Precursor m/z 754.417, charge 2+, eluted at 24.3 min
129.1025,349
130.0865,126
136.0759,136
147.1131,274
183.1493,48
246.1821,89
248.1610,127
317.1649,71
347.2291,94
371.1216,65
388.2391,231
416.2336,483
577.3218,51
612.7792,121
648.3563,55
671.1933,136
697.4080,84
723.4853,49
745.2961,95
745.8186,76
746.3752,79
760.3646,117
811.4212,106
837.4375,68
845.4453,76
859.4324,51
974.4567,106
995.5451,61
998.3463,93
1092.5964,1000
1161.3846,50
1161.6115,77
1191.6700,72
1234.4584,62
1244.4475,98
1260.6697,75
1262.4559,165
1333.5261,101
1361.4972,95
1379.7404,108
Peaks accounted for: y1 147.1131, y2 248.1610, y3 347.2291, y5 577.3218, y6 648.3563, y7 811.4212, y9 995.5451, y10 1092.5964, y11 1191.6700, b3 317.1649, b4 416.2336, b7 697.4080, b12 1260.6697, y1-H2O 129.1025, y1-NH3 130.0865, a4 388.2391, imm Y 136.0759
Peptide: KGMVPAIYATEVTK
ID confidence: confident
Alternatives: none in contention
Modified residues: none; Molecular formula: C68H114N16O20S; Theoretical neutral mass: 1506.8116 Da; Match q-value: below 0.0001; Protein: Rhodopsin-like GPCR superfamily:Beta-lactamase-like (MMP0431, Q6M041); Organism: Methanococcus maripaludis; Neutral mass: 1506.819 Da; Stretches of unproven order: K1-M3, A6-I7, T10-E11

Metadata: Species in the dataset: Nitratidesulfovibrio vulgaris str. Hildenborough and Methanococcus maripaludis S2. Digestion protease: trypsin. For these measurements the instrument was Orbitrap Exploris 480 and fragmentation was done by HCD.